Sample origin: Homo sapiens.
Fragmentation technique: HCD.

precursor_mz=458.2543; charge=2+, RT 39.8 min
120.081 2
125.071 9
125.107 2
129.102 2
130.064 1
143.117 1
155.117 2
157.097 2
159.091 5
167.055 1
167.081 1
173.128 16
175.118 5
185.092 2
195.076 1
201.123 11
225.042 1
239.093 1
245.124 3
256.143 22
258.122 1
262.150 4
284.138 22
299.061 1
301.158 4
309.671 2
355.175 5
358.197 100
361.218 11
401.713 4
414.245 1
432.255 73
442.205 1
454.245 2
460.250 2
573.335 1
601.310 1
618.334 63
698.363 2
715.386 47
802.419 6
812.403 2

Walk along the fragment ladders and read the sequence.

A precursor at m/z 458.2543 with charge 2+ means a neutral mass of 914.494 Da.

In the y series, reading runs from the C-terminus and begins at water plus a proton (19.018):
y1 175.118: +156.100 = R
y2 262.150: +87.032 = S
y3 361.218: +99.068 = V
y4 432.255: +71.037 = A
y5 618.334: +186.079 = W
y6 715.386: +97.052 = P
y7 802.419: +87.033 = S
Subtracting the last y ion from MH+: 113.08 = L/I

Spectrum assigned to LSPWAVSR (calc. 914.497 Da). Telling L from I takes more than these masses.

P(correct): 0.99
Identified fragments:
ion	m/z
internal SP-28	157.10
imm W	159.09
internal SP-18	167.08
a2	173.13
y1	175.12
internal SP	185.09
b2	201.12
y2-17	245.12
internal PW-28	256.14
internal WA	258.12
y2	262.15
internal PW	284.14
y5-17(2+)	301.16
y5(2+)	309.67
internal PWA	355.18
y6(2+)	358.20
y3	361.22
y7(2+)	401.71
y4-18	414.25
y4	432.26
internal SPWA	442.21
internal PWAV	454.25
y5-17	601.31
y5	618.33
y6-17	698.36
y6	715.39
y7	802.42